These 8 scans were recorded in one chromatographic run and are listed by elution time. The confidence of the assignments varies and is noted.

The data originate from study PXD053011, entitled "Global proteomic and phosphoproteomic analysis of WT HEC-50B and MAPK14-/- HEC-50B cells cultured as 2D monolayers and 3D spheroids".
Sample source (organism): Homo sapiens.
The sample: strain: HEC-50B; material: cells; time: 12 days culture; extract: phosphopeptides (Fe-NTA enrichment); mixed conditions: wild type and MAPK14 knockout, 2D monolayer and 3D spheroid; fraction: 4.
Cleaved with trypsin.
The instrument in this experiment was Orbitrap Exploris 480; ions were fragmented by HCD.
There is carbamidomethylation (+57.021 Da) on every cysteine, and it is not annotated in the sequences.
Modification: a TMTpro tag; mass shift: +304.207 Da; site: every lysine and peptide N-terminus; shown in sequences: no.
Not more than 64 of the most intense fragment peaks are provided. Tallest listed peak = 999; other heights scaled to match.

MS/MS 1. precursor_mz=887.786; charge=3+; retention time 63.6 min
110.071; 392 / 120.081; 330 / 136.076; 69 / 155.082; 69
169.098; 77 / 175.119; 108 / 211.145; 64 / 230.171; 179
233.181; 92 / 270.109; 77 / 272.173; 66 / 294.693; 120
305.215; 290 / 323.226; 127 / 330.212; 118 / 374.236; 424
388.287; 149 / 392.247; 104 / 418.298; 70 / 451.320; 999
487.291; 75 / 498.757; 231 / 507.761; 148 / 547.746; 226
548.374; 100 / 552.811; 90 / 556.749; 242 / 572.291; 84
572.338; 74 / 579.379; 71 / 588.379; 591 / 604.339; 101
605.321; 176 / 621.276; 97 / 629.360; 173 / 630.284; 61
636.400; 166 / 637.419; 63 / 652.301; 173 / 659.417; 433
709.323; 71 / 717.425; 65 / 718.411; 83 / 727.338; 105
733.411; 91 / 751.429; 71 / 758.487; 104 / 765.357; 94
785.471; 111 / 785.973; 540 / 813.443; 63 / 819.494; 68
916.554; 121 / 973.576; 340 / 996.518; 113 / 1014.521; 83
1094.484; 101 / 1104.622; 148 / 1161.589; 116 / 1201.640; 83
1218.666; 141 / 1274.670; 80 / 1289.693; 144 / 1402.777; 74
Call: S[Phospho]PTGPSNSFLANMGGTVAHK - high, 98%
Explained intensity: 56%
Annotated peaks: immonium H at 110.071; immonium F at 120.081; int(GP) at 155.082; y(2)++ at 294.693; cleaved tag at 305.215; y(3)++ at 330.212; y(1) at 451.320; y(7)++ at 487.291; y(8)++ at 552.811; b(3)-H3PO4 at 572.338; y(2) at 588.379; b(4)-H3PO4 at 629.360; b(3)-H2O at 652.301; y(3) at 659.417; b(4)-H2O at 709.323; b(4) at 727.338; y(4) at 758.487; b(6)-H3PO4 at 813.443; y(6) at 916.554; y(7) at 973.576; y(17)++ at 996.518; b(8)-H3PO4 at 1014.521; b(8)-H2O at 1094.484; y(8) at 1104.622; b(9)-H3PO4 at 1161.589; y(9)-NH3 at 1201.640; y(9) at 1218.666; b(10)-H3PO4 at 1274.670; y(10) at 1289.693; y(11) at 1402.777

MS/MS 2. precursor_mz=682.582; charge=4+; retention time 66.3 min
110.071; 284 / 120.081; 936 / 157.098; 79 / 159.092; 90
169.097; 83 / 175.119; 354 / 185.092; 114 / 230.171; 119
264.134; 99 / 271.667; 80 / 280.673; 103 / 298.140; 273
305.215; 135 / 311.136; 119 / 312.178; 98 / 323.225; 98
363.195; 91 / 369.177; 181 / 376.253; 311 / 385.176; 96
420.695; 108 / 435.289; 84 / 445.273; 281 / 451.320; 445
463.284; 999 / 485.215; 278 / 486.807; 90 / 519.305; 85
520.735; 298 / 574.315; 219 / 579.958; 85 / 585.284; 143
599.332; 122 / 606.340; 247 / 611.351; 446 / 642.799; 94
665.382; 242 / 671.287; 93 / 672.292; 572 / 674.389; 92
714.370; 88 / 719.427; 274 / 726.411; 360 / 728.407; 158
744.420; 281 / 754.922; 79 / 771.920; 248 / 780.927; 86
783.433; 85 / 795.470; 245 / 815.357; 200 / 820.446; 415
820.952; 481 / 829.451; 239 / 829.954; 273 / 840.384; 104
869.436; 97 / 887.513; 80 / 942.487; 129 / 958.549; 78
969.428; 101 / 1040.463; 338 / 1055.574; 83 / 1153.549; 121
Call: VDSLVS[Phospho]LSEEDLESDQREHR - fairly high, 85%
Explained intensity: 16%; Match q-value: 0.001
Annotated peaks: immonium H at 110.071; y(1) at 175.119; cleaved tag at 305.215; y(2) at 312.178; y(5)++ at 363.195; b(2) at 519.305; y(9)++ at 585.284; b(3) at 606.340; y(10)++ at 642.799; b(4) at 719.427; y(13)++ at 815.357; b(6)-H3PO4 at 887.513

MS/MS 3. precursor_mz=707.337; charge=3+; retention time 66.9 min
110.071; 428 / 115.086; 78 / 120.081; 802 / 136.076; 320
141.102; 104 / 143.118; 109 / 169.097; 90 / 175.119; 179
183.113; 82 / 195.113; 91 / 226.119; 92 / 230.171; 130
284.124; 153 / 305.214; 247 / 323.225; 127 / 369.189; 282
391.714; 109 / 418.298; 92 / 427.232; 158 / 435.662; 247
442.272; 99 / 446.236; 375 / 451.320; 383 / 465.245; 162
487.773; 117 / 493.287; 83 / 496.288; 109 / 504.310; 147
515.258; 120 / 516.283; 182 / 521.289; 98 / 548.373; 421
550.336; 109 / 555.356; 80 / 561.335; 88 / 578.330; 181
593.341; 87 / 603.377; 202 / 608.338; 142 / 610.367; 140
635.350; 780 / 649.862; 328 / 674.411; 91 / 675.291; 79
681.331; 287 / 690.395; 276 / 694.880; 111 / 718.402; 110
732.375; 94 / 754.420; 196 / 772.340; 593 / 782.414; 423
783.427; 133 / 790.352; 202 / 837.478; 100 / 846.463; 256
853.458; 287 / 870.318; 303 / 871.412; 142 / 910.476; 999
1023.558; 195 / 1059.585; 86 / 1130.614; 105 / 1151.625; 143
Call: CLGFAGLQVPCS[Phospho]PSSR - high, 98%
Explained intensity: 48%; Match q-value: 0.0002
Annotated peaks: immonium F at 120.081; y(1) at 175.119; cleaved tag at 305.214; y(7)++ at 435.662; y(4) at 446.236; b(1) at 465.245; y(5)-H3PO4 at 515.258; a(2) at 550.336; b(2) at 578.330; b(3) at 635.350; y(6)-H3PO4 at 675.291; a(4) at 754.420; y(7)-H3PO4 at 772.340; b(4) at 782.414; b(5) at 853.458; y(7) at 870.318; y(8)-H3PO4 at 871.412; b(6) at 910.476; b(7) at 1023.558; b(8) at 1151.625

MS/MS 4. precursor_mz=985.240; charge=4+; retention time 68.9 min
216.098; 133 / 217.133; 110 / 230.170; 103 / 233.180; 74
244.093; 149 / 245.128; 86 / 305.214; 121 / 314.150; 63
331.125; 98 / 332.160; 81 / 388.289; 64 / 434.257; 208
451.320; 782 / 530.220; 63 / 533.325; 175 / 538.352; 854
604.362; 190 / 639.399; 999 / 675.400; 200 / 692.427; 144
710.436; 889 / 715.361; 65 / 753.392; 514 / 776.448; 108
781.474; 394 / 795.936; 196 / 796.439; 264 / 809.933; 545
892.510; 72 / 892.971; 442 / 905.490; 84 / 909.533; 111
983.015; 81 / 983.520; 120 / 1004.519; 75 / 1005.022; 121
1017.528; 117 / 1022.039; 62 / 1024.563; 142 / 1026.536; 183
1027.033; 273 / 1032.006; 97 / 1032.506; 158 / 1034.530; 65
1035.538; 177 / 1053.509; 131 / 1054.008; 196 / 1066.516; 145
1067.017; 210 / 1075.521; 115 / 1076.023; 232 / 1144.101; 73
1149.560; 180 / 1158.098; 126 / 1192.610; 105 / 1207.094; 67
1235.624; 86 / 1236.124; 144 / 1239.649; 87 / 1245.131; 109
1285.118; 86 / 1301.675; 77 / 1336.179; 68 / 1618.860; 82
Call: EVAATEEDVTRLPS[Phospho]PTSPFSSLSQDQAATSK - medium, 80% / EVAATEEDVTRLPSPTS[Phospho]PFSSLSQDQAATSK - very low, 10%
Localization is not certain.
Annotated peaks, assuming the first: int(SQ) at 216.098; int(PF-CO) at 217.133; int(QD) at 244.093; int(PF) at 245.128; cleaved tag at 305.214; int(SPF-H2O) at 314.150; int(SQD) at 331.125; int(SPF) at 332.160; b(1) at 434.257; y(1) at 451.320; b(2) at 533.325; y(2) at 538.352; b(3) at 604.362; y(3) at 639.399; b(4) at 675.400; y(4)-H2O at 692.427; y(4) at 710.436; b(11)++ at 753.392; b(5) at 776.448; y(5) at 781.474; b(12)++ at 809.933; y(6)-NH3 at 892.510; b(14)-H3PO4++ at 892.971; b(6) at 905.490; y(6) at 909.533; y(7) at 1024.563; b(16)-H2O++ at 1032.006; b(16)-H2O++ isotope at 1032.506; b(7) at 1034.530; b(17)-H3PO4++ at 1035.538; b(17)-H2O++ at 1075.521; b(17)-H2O++ isotope at 1076.023; b(8) at 1149.560; y(9) at 1239.649; b(12) at 1618.860

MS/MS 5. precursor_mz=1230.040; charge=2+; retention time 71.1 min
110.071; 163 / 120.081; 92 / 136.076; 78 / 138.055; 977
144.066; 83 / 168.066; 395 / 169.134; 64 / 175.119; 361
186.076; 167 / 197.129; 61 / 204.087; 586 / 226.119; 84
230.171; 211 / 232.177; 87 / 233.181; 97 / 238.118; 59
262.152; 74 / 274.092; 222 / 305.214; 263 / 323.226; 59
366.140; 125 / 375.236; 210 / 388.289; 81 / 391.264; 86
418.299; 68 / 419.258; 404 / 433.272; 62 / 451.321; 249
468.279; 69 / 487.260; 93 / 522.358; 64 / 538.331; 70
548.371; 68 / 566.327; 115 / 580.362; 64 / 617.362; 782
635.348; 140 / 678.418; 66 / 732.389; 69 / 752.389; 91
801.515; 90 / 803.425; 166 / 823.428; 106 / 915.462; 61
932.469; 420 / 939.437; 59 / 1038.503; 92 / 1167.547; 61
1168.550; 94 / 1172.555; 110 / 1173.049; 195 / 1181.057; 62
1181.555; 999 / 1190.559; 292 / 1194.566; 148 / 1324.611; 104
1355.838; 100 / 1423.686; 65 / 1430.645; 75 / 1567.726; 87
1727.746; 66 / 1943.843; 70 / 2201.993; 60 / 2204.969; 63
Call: NFS[Phospho]CGSVEFDEADLESLR - medium, 80% / NFSCGS[Phospho]VEFDEADLESLR - very low, 15%
Localization is not certain.
Annotated peaks, assuming the first: immonium F at 120.081; y(1) at 175.119; cleaved tag at 305.214; y(3) at 375.236; a(1) at 391.264; b(1) at 419.258; a(2) at 538.331; b(2) at 566.327; y(5) at 617.362; b(3)-H3PO4 at 635.348; y(6) at 732.389; y(7) at 803.425; y(8) at 932.469; b(6)-H3PO4 at 939.437; b(7)-H3PO4 at 1038.503; b(8)-H3PO4 at 1167.547; parent-H3PO4++ at 1181.057; y(10) at 1194.566

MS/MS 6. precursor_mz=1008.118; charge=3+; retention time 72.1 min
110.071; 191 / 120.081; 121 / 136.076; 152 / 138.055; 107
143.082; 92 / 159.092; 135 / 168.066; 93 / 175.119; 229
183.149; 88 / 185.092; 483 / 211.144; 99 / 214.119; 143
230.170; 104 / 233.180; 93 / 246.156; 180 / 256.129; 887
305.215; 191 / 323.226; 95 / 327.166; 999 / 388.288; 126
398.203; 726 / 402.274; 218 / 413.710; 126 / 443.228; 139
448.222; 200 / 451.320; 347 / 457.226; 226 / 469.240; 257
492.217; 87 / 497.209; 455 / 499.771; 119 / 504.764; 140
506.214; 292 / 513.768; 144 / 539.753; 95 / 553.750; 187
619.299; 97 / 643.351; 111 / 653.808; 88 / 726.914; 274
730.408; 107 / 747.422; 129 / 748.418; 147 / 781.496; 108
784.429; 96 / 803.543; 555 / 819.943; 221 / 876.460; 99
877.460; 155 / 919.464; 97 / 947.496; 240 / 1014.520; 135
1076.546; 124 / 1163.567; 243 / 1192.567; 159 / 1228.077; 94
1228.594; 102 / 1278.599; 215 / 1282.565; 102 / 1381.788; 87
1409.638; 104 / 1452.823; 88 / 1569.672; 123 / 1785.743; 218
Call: NSHS[Phospho]NSLISECMDSEAETVMQLR - fairly high, 90%
Explained intensity: 30%; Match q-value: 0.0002
Annotated peaks: immonium H at 110.071; y(1) at 175.119; cleaved tag at 305.215; b(5)-H3PO4++ at 413.710; b(6)-H3PO4++ at 457.226; b(6)-H2O++ at 497.209; b(6)++ at 506.214; b(7)-H3PO4++ at 513.768; b(7)-H2O++ at 553.750; b(8)++ at 619.299; b(3) at 643.351; b(9)-H2O++ at 653.808; y(6) at 747.422; y(7) at 876.460; y(8) at 947.496; y(9) at 1076.546; y(10) at 1163.567; y(11) at 1278.599; y(12) at 1409.638; y(13) at 1569.672; y(15) at 1785.743

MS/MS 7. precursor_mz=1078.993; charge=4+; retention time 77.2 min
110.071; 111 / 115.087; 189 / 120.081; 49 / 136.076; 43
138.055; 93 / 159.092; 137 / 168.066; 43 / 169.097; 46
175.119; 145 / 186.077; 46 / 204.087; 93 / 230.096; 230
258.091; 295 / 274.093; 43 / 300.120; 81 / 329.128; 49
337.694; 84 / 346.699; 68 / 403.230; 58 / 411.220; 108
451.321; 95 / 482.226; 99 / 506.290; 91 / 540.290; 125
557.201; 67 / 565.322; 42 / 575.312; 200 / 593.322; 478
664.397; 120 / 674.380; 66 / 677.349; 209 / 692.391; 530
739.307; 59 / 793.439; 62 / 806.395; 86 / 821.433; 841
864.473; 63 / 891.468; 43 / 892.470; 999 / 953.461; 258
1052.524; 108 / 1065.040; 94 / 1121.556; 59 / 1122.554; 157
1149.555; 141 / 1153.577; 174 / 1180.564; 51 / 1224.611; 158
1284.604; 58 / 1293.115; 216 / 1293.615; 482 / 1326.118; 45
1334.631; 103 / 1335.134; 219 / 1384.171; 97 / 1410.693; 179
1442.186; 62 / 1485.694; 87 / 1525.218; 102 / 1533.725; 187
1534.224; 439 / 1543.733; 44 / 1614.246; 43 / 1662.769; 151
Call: GGSSVEAPCPSDVT[Phospho]PEDDRSFQTVWATVFEHHVER - fairly high, 95%
Explained intensity: 83%
Annotated peaks: immonium H at 110.071; immonium F at 120.081; immonium W at 159.092; int(AP) at 169.097; y(1) at 175.119; int(PC-CO) at 230.096; int(PC) at 258.091; int(PSD) at 300.120; int(APC) at 329.128; y(3) at 403.230; b(3) at 506.290; y(4) at 540.290; int(PCPSD) at 557.201; b(4)-H2O at 575.312; b(4) at 593.322; a(5) at 664.397; b(5)-H2O at 674.380; y(5) at 677.349; b(5) at 692.391; a(6) at 793.439; y(6) at 806.395; b(6) at 821.433; a(7) at 864.473; b(7) at 892.470; y(7) at 953.461; y(8) at 1052.524; y(17)++ at 1065.040; a(9) at 1121.556; y(18)++ at 1122.554; b(9) at 1149.555; y(9) at 1153.577; y(10) at 1224.611; y(21)-NH3++ at 1284.604; y(21)++ at 1293.115; y(21)++ isotope at 1293.615; y(22)-H3PO4++ at 1334.631; y(22)-H3PO4++ isotope at 1335.134; y(23)-H3PO4++ at 1384.171; y(11) at 1410.693; y(26)-H3PO4++ at 1533.725; y(26)-H3PO4++ isotope at 1534.224

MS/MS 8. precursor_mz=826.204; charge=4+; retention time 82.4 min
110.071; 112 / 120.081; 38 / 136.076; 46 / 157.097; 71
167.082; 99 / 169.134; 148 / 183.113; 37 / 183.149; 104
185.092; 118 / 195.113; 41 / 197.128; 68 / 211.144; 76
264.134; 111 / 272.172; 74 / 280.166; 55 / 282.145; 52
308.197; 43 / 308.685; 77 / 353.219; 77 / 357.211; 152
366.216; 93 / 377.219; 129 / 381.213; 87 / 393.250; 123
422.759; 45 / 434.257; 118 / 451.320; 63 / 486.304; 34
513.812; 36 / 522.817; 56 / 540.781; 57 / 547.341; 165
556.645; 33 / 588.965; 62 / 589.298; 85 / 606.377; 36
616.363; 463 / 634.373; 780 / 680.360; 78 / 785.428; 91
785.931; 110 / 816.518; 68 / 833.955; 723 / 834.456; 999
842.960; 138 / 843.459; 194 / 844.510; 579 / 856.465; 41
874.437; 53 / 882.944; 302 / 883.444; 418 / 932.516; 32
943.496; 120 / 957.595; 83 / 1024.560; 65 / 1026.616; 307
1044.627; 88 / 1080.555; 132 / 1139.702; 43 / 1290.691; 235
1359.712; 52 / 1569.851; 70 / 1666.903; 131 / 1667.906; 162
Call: ELSPLISLPSPVPPLS[Phospho]PIHSNQQTLPR - high, 99%
Explained intensity: 84%
Annotated peaks: immonium H at 110.071; int(SP-CO) at 157.097; int(SP-H2O) at 167.082; int(PV-CO) at 169.134; int(PL-CO) at 183.149; int(SP) at 185.092; int(PP) at 195.113; int(PV) at 197.128; int(PL) at 211.144; int(PSP-H2O) at 264.134; y(2) at 272.172; int(PSP) at 282.145; int(PPL) at 308.197; int(PSPV) at 381.213; b(1) at 434.257; y(4) at 486.304; y(9)++ at 540.781; b(2) at 547.341; y(15)+++ at 588.965; y(15)+++ isotope at 589.298; a(3) at 606.377; b(3)-H2O at 616.363; b(3) at 634.373; y(12)-H3PO4++ at 680.360; y(14)-H3PO4++ at 785.428; y(14)-H3PO4++ isotope at 785.931; a(5) at 816.518; y(15)-H3PO4++ at 833.955; y(15)-H3PO4++ isotope at 834.456; b(5) at 844.510; y(7) at 856.465; y(15)-NH3++ at 874.437; y(15)++ at 882.944; y(15)++ isotope at 883.444; y(8) at 943.496; b(6) at 957.595; b(7)-H2O at 1026.616; b(7) at 1044.627; y(9) at 1080.555; b(8)-H2O at 1139.702; y(11) at 1290.691; y(12)-H3PO4 at 1359.712; y(14)-H3PO4 at 1569.851; y(15)-H3PO4 at 1666.903; y(15)-H3PO4 isotope at 1667.906